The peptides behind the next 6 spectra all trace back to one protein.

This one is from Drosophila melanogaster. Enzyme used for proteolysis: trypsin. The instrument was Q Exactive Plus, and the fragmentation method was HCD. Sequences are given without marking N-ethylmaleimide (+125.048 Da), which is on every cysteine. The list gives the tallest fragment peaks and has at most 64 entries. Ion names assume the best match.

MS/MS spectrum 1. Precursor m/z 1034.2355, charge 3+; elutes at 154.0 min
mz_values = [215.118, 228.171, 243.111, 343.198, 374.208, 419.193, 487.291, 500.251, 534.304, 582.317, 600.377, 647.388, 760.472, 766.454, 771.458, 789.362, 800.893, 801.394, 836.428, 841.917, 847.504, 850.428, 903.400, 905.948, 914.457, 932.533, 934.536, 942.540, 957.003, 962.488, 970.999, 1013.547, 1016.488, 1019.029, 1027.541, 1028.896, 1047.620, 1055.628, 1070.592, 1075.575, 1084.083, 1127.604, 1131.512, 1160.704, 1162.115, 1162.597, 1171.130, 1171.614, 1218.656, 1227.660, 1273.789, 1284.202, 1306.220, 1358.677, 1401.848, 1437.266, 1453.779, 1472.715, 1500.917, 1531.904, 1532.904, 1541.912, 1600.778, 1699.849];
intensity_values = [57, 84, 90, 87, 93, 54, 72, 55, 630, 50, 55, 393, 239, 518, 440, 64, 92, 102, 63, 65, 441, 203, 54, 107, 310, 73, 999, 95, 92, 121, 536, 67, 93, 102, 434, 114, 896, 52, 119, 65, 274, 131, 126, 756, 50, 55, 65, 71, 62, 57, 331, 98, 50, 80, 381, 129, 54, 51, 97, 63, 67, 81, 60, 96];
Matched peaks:
534.304 → y4
647.388 → y5 +L
760.472 → y6 +I
847.504 → y7 +S
934.536 → y8 +S
1047.620 → y9 +L
1160.704 → y10 +I
1273.789 → y11 +I
1401.848 → y12 +Q
1500.917 → y13 +V
1306.220 → y22++
1437.266 → y24++ +DF
228.171 → b2 +VK
343.198 → b3 +D
789.362 → b6 +FCA
903.400 → b7 +N
1016.488 → b8 +L
1131.512 → b9 +D
1358.677 → b11 +KV
1472.715 → b12 +N
1600.778 → b13 +Q
800.893 → b13++
1699.849 → b14 +V
850.428 → b14++
914.457 → b15++ +Q
970.999 → b16++ +I
1027.541 → b17++ +I
1084.083 → b18++ +L
1127.604 → b19++ +S
1227.660 → b21++ +SI
1284.202 → b22++ +L
841.917 → b14-NH3++
905.948 → b15-NH3++
962.488 → b16-NH3++
1019.029 → b17-NH3++
1075.575 → b18-NH3++
1162.115 → b20-H2O++
1162.597 → b20-NH3++
1218.656 → b21-H2O++
243.111 → int(NQ)
374.208 → int(LPY)
487.291 → int(ILPY)
801.394 → b13++ 13C
Leading candidate: VKDFCANLDKVNQVQIILSSILPYVR (confidence 99%)

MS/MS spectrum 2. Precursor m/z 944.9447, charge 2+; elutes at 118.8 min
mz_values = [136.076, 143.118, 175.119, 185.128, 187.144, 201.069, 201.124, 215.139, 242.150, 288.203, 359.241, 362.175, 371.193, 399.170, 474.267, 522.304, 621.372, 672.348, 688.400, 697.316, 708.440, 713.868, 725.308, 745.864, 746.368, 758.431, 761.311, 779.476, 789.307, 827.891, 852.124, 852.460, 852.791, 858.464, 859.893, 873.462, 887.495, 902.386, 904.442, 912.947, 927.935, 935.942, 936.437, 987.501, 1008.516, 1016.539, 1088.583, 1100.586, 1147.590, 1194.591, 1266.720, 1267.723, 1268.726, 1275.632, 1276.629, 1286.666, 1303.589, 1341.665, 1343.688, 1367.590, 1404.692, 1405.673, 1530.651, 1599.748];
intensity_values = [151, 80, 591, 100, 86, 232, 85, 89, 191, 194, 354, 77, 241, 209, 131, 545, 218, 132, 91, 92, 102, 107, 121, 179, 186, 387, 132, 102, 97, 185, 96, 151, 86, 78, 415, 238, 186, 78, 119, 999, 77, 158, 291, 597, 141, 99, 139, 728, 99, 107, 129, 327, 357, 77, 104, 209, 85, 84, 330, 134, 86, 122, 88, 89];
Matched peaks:
175.119 → y1 +R
288.203 → y2 +I
359.241 → y3 +A
522.304 → y4 +Y
621.372 → y5 +V
758.431 → y6 +H
873.462 → y7 +D
987.501 → y8 +N
1100.586 → y9 +L
1286.666 → y10 +W
1343.688 → y11 +G
672.348 → y11++
745.864 → y12++ +M(+15.99)
859.893 → y13++ +C
399.170 → b3 +GLC
789.307 → b6 +M(+15.99)GW
902.386 → b7 +L
1367.590 → b11
1530.651 → b12 +Y
713.868 → y12-CH4SO++
827.891 → y13-CH4SO++
725.308 → b6-CH4SO
1303.589 → b11-CH4SO
143.118 → a2
761.311 → a6
912.947 → prec-CH4SO++
935.942 → prec-H2O++
936.437 → prec-NH3++
185.128 → int(AI)
136.076 → Y immonium
746.368 → y12++ 13C
Leading candidate: GLCM(+15.99)GWLNDHVYAIR (confidence 99%)

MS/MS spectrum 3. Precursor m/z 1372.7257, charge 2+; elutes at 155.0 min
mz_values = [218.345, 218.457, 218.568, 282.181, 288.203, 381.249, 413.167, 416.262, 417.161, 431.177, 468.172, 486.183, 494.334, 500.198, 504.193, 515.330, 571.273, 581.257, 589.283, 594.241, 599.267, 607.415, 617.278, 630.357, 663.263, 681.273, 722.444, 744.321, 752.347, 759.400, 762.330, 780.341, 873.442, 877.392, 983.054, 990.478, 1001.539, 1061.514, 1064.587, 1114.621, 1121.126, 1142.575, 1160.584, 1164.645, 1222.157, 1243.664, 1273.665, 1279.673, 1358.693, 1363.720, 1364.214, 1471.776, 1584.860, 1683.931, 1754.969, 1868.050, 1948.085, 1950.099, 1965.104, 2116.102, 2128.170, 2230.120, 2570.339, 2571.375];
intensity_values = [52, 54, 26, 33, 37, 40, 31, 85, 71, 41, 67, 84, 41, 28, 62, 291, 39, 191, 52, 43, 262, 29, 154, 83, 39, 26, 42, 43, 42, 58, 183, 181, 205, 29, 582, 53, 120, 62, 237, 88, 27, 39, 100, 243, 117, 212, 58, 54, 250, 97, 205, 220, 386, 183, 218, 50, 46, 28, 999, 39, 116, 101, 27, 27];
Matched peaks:
288.203 → y2 +LR
416.262 → y3 +Q
515.330 → y4 +V
630.357 → y5 +D
759.400 → y6 +E
873.442 → y7 +N
1001.539 → y8 +K
1114.621 → y9 +L
1243.664 → y10 +E
1358.693 → y11 +D
1471.776 → y12 +I
1584.860 → y13 +L
1683.931 → y14 +V
1754.969 → y15 +A
1868.050 → y16 +I
1965.104 → y17 +P
983.054 → y17++
2128.170 → y18 +Y
1064.587 → y18++
1121.126 → y19++ +L
1164.645 → y20++ +S
1222.157 → y21++ +D
1279.673 → y22++ +D
417.161 → b4
504.193 → b5 +S
617.278 → b6 +L
780.341 → b7 +Y
877.392 → b8 +P
990.478 → b9 +I
1061.514 → b10 +A
1160.584 → b11 +V
1273.665 → b12 +L
2230.120 → b20
2570.339 → b23 +VQL
1948.085 → y17-NH3
486.183 → b5-H2O
599.267 → b6-H2O
762.330 → b7-H2O
1142.575 → b11-H2O
589.283 → a6
752.347 → a7
1363.720 → prec-H2O++
1364.214 → prec-NH3++
282.181 → int(PIA)
381.249 → int(PIAV)
431.177 → int(DDSL)
494.334 → int(PIAVL)
607.415 → int(PIAVLI)
Leading candidate: SVDDSLYPIAVLIDELKNEDVQLR (confidence 99%)

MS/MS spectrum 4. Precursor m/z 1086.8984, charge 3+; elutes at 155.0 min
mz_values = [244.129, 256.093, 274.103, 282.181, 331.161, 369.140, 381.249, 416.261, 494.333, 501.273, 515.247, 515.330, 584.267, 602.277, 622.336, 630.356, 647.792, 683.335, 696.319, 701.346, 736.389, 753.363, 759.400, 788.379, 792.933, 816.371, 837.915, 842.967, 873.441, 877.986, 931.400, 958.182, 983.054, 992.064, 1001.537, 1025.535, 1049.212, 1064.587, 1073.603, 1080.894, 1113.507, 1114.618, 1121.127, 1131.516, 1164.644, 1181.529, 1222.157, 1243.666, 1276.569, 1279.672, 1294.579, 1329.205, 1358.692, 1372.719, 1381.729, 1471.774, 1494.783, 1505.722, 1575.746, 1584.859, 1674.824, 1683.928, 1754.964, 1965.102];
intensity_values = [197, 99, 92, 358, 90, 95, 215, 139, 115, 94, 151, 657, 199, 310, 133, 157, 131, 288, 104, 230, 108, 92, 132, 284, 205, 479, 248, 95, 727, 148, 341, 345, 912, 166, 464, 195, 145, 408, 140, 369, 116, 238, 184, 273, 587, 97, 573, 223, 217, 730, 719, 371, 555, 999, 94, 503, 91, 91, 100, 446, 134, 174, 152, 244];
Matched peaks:
416.261 → y3 +QLR
515.330 → y4 +V
630.356 → y5 +D
759.400 → y6 +E
873.441 → y7 +N
1001.537 → y8 +K
501.273 → y8++
1114.618 → y9 +L
1243.666 → y10 +E
622.336 → y10++
1358.692 → y11 +D
1471.774 → y12 +I
736.389 → y12++
1584.859 → y13 +L
792.933 → y13++
1683.928 → y14 +V
1754.964 → y15 +A
877.986 → y15++
1965.102 → y17 +PI
983.054 → y17++
1064.587 → y18++ +Y
1121.127 → y19++ +L
1164.644 → y20++ +S
1222.157 → y21++ +D
1279.672 → y22++ +D
1329.205 → y23++ +V
1372.719 → y24++ +S
1025.535 → y27+++ +SDK
1049.212 → y28+++ +A
515.247 → b5
602.277 → b6 +S
701.346 → b7 +V
816.371 → b8 +D
931.400 → b9 +D
1131.516 → b11 +SL
1294.579 → b12 +Y
647.792 → b12++
696.319 → b13++ +P
1575.746 → b15 +IA
788.379 → b15++
1674.824 → b16 +V
837.915 → b16++
369.140 → b4-H2O
584.267 → b6-H2O
683.335 → b7-H2O
1113.507 → b11-H2O
1276.569 → b12-H2O
244.129 → a3
1080.894 → prec-H2O+++
256.093 → int(ASD-H2O)
274.103 → int(ASD)
282.181 → int(PIA)
331.161 → int(SDK)
381.249 → int(PIAV)
494.333 → int(PIAVL)
Leading candidate: (+42.01)-AASDKSVDDSLYPIAVLIDELKNEDVQLR (confidence 99%)

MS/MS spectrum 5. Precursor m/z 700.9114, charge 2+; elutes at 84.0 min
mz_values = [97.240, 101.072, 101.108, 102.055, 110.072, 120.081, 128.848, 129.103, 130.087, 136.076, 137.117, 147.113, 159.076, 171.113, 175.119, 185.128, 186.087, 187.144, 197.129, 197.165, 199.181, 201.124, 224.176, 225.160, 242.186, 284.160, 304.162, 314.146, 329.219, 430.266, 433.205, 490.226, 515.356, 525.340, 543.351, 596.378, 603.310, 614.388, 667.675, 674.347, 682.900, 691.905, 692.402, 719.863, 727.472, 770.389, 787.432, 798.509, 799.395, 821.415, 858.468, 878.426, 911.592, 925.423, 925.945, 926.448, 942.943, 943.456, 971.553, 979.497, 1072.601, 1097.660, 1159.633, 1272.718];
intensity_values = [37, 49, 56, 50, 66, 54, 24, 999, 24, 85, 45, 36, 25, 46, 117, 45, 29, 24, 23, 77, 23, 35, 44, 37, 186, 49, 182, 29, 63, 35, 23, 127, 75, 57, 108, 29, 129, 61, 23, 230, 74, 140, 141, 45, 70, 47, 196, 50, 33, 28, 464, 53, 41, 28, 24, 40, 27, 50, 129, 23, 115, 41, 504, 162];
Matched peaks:
175.119 → y1 +R
304.162 → y2 +E
433.205 → y3 +E
490.226 → y4 +G
603.310 → y5 +L
674.347 → y6 +A
787.432 → y7 +L
858.468 → y8 +A
971.553 → y9 +I
1072.601 → y10 +T
1159.633 → y11 +S
1272.718 → y12 +L
242.186 → b2 +KL
329.219 → b3 +S
430.266 → b4 +T
543.351 → b5 +I
614.388 → b6 +A
727.472 → b7 +L
798.509 → b8 +A
911.592 → b9 +L
1097.660 → b11 +GE
224.176 → b2-H2O
225.160 → b2-NH3
525.340 → b5-H2O
596.378 → b6-H2O
101.108 → a1
515.356 → a5
691.905 → prec-H2O++
692.402 → prec-NH3++
171.113 → int(LG)
185.128 → int(IA)
201.124 → int(LS)
102.055 → E immonium
Leading candidate: KLSTIALALGEER (confidence 99%)

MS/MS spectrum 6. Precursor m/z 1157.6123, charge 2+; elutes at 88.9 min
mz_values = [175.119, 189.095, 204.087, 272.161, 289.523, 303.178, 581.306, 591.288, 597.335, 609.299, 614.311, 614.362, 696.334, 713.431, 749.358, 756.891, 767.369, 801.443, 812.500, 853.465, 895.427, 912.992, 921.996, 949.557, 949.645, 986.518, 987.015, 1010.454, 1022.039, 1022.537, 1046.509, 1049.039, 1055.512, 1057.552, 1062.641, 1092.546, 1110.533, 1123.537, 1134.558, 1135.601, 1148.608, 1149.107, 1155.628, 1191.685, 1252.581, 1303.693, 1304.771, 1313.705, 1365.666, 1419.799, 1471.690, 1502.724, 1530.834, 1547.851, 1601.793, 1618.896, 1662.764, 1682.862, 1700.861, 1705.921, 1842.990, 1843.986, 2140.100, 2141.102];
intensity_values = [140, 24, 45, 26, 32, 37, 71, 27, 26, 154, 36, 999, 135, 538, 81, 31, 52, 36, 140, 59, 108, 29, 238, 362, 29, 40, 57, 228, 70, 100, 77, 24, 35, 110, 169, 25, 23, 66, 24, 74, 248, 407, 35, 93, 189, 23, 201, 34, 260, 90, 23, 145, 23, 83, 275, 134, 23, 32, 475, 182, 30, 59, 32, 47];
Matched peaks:
175.119 → y1 +R
303.178 → y2 +Q
614.362 → y5 +PTL
713.431 → y6 +V
812.500 → y7 +V
949.557 → y8 +H
1062.641 → y9 +I
1191.685 → y10 +E
1304.771 → y11 +L
1419.799 → y12 +D
1547.851 → y13 +Q
1618.896 → y14 +A
1705.921 → y15 +S
853.465 → y15++
1842.990 → y16 +H
921.996 → y16++
986.518 → y17++ +E
1022.039 → y18++ +A
1057.552 → y19++ +A
272.161 → b3 +TVA
609.299 → b6 +AEH
696.334 → b7 +S
767.369 → b8 +A
895.427 → b9 +Q
1010.454 → b10 +D
1123.537 → b11 +L
1252.581 → b12 +E
1365.666 → b13 +I
1502.724 → b14 +H
1601.793 → b15 +V
1700.861 → b16 +V
2140.100 → b20
597.335 → y5-NH3
1530.834 → y13-NH3
801.443 → y14-NH3++
912.992 → y16-H2O++
1049.039 → y19-NH3++
591.288 → b6-H2O
749.358 → b8-H2O
1682.862 → b16-H2O
581.306 → a6
1148.608 → prec-H2O++
1149.107 → prec-NH3++
987.015 → y17++ 13C
1022.537 → y18++ 13C
1843.986 → y16 13C
2141.102 → b20 13C
Leading candidate: TVAAEHSAQDLEIHVVPTLQR (confidence 99%)

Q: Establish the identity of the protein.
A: Serine/threonine-protein phosphatase PP2A 65 kDa regulatory subunit (Pp2A-29B, P36179).

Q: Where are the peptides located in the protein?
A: AASDKSVDDSLYPIAVLIDELKNEDVQLR (2-30), SVDDSLYPIAVLIDELKNEDVQLR (7-30), KLSTIALALGEER (36-48), TVAAEHSAQDLEIHVVPTLQR (116-136), VKDFCANLDKVNQVQIILSSILPYVR (308-333), GLCMGWLNDHVYAIR (447-461).

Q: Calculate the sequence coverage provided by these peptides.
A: Residue count: 104 covered of 591 total (18%).